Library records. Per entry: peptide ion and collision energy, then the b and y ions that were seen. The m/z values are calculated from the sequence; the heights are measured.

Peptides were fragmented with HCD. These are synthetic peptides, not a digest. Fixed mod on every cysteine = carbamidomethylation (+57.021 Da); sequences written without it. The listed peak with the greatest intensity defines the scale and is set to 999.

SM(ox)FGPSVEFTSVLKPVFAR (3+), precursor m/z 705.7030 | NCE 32
-----
175.119; 70 "y1"
235.075; 999 "b2"
246.156; 30 "y2"
295.176; 50 "y5²⁺"
359.224; 20 "y6²⁺"
382.143; 150 "b3"
393.224; 40 "y3"
439.165; 70 "b4"
492.293; 10 "y4"
508.816; 30 "y9²⁺"
559.340; 50 "y10²⁺"
589.346; 739 "y5"
632.874; 100 "y11²⁺"
697.396; 190 "y12²⁺"
717.441; 280 "y6"
746.930; 120 "y13²⁺"
790.446; 100 "y14²⁺"
830.525; 350 "y7"
838.972; 569 "y15²⁺"
851.360; 10 "b8"
867.483; 559 "y16²⁺"
929.593; 120 "y8"
941.017; 470 "y17²⁺"
1016.625; 220 "y9"
1117.673; 260 "y10"
1264.741; 200 "y11"
1393.784; 190 "y12"
1492.852; 30 "y13"
1579.884; 20 "y14"
-----

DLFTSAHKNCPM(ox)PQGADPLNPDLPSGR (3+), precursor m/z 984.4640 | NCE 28
-----
175.119; 40 "y1"
229.118; 250 "b2"
232.140; 20 "y2"
319.172; 30 "y3"
371.198; 40 "y7²⁺"
376.187; 130 "b3"
416.225; 509 "y4"
477.234; 80 "b4"
529.309; 849 "y5"
533.288; 70 "y10²⁺"
564.266; 50 "b5"
587.769; 10 "b10²⁺"
590.801; 30 "y11²⁺"
635.304; 40 "b6"
636.296; 30 "b11²⁺"
644.336; 50 "y6"
709.813; 110 "b12²⁺"
741.389; 739 "y7"
758.340; 20 "b13²⁺"
767.386; 270 "y15²⁺"
772.362; 100 "b7"
822.369; 60 "b14²⁺"
840.904; 20 "y16²⁺"
850.880; 20 "b15²⁺"
855.432; 280 "y8"
886.398; 60 "b16²⁺"
889.431; 50 "y17²⁺"
900.457; 90 "b8"
943.912; 180 "b17²⁺"
968.516; 60 "y9"
1014.500; 50 "b9"
1048.980; 20 "b19²⁺"
1065.569; 999 "y10"
1090.515; 30 "y20²⁺"
1106.001; 70 "b20²⁺"
1154.528; 180 "b21²⁺"
1159.044; 20 "y21²⁺"
1174.531; 100 "b10"
1180.596; 180 "y11"
1194.563; 30 "y22²⁺"
1238.079; 20 "y23²⁺"
1251.633; 70 "y12"
1268.583; 10 "b23²⁺"
1271.584; 10 "b11"
1288.603; 20 "y24²⁺"
1308.654; 230 "y13"
1418.619; 120 "b12"
1436.713; 20 "y14"
1533.766; 170 "y15"
1886.816; 10 "b17"
-----

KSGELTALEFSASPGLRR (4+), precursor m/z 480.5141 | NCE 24
-----
281.831; 20 "y8³⁺"
308.669; 20 "b6²⁺"
330.854; 90 "y9³⁺"
343.209; 50 "y6²⁺"
344.187; 20 "b7²⁺"
378.727; 160 "y7²⁺"
400.729; 30 "b8²⁺"
402.198; 20 "b4"
411.563; 60 "y11³⁺"
422.243; 460 "y8²⁺"
435.242; 10 "y12³⁺"
465.251; 40 "b9²⁺"
495.778; 999 "y9²⁺"
515.282; 50 "b5"
560.299; 699 "y10²⁺"
616.330; 70 "b6"
616.841; 190 "y11²⁺"
652.359; 90 "y12²⁺"
687.367; 370 "b7"
702.883; 10 "y13²⁺"
800.451; 130 "b8"
929.494; 90 "b9"
-----

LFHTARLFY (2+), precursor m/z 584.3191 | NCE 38
-----
182.081; 100 "y1"
261.160; 40 "b2"
329.150; 50 "y2"
363.706; 210 "b6²⁺"
398.219; 120 "b3"
454.243; 270 "y7²⁺"
499.266; 10 "b4"
527.777; 30 "y8²⁺"
598.335; 50 "y4"
669.372; 340 "y5"
726.405; 140 "b6"
770.420; 999 "y6"
839.489; 10 "b7"
907.478; 420 "y7"
1054.547; 60 "y8"
-----

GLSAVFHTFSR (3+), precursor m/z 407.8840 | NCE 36
-----
171.113; 290 "b2"
175.119; 300 "y1"
258.145; 260 "b3"
262.151; 120 "y2"
324.167; 390 "y5²⁺"
397.701; 120 "y6²⁺"
409.219; 320 "y3"
447.235; 30 "y7²⁺"
482.754; 20 "y8²⁺"
510.267; 999 "y4"
647.326; 659 "y5"
794.394; 539 "y6"
893.463; 100 "y7"
-----

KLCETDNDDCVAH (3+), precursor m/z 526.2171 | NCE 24
-----
156.077; 350 "y1"
227.114; 619 "y2"
242.186; 240 "b2"
243.610; 190 "y4²⁺"
266.133; 20 "b4²⁺"
301.124; 220 "y5²⁺"
316.657; 90 "b5²⁺"
326.182; 579 "y3"
358.637; 190 "y6²⁺"
374.171; 60 "b6²⁺"
402.217; 420 "b3"
415.659; 280 "y7²⁺"
431.192; 100 "b7²⁺"
473.172; 50 "y8²⁺"
486.213; 999 "y4"
488.706; 300 "b8²⁺"
523.696; 70 "y9²⁺"
531.260; 490 "b4"
546.219; 150 "b9²⁺"
588.217; 30 "y10²⁺"
601.240; 929 "y5"
626.234; 30 "b10²⁺"
632.307; 280 "b5"
668.232; 50 "y11²⁺"
716.267; 460 "y6"
747.334; 549 "b6"
830.310; 170 "y7"
861.377; 130 "b7"
945.337; 30 "y8"
976.404; 80 "b8"
1091.431; 40 "b9"
-----

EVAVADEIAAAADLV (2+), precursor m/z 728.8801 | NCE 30
-----
118.086; 250 "y1"
229.118; 999 "b2"
231.170; 829 "y2"
300.155; 829 "b3"
399.224; 390 "b4"
470.261; 230 "b5"
585.288; 180 "b6"
714.330; 559 "b7"
827.415; 619 "b8"
898.452; 689 "b9"
969.489; 679 "b10"
1040.526; 340 "b11"
1111.563; 140 "b12"
-----

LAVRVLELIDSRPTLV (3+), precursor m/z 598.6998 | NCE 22
-----
118.086; 220 "y1"
185.128; 30 "b2"
231.170; 60 "y2"
326.729; 30 "b6²⁺"
391.250; 180 "b7²⁺"
394.219; 20 "y7²⁺"
429.271; 170 "y4"
447.792; 430 "b8²⁺"
450.761; 170 "y8²⁺"
504.334; 160 "b9²⁺"
507.303; 60 "y9²⁺"
539.366; 20 "b5"
561.848; 80 "b10²⁺"
571.824; 20 "y10²⁺"
585.372; 40 "y5"
605.364; 20 "b11²⁺"
652.450; 60 "b6"
672.404; 230 "y6"
683.414; 410 "b12²⁺"
731.941; 10 "b13²⁺"
755.951; 10 "y13²⁺"
781.493; 360 "b7"
782.464; 480 "b14²⁺"
787.431; 999 "y7"
805.485; 120 "y14²⁺"
839.007; 979 "b15²⁺"
841.004; 40 "y15²⁺"
894.577; 689 "b8"
900.515; 220 "y8"
1007.661; 20 "b9"
1013.599; 30 "y9"
1142.642; 10 "y10"
-----

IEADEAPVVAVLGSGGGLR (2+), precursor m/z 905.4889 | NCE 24
-----
175.119; 20 "y1"
243.134; 110 "b2"
314.171; 60 "b3"
429.198; 70 "b4"
459.267; 40 "y5"
546.299; 40 "y6"
558.241; 80 "b5"
591.354; 70 "y13²⁺"
603.321; 210 "y7"
626.872; 20 "y14²⁺"
629.278; 260 "b6"
716.405; 180 "y8"
726.330; 20 "b7"
784.426; 20 "y17²⁺"
815.473; 120 "y9"
825.399; 50 "b8"
886.510; 230 "y10"
924.467; 70 "b9"
985.579; 120 "y11"
995.504; 50 "b10"
1084.647; 30 "y12"
1094.573; 40 "b11"
1181.700; 999 "y13"
1207.657; 20 "b12"
1252.737; 160 "y14"
1381.780; 50 "y15"
1496.807; 30 "y16"
1567.844; 50 "y17"
-----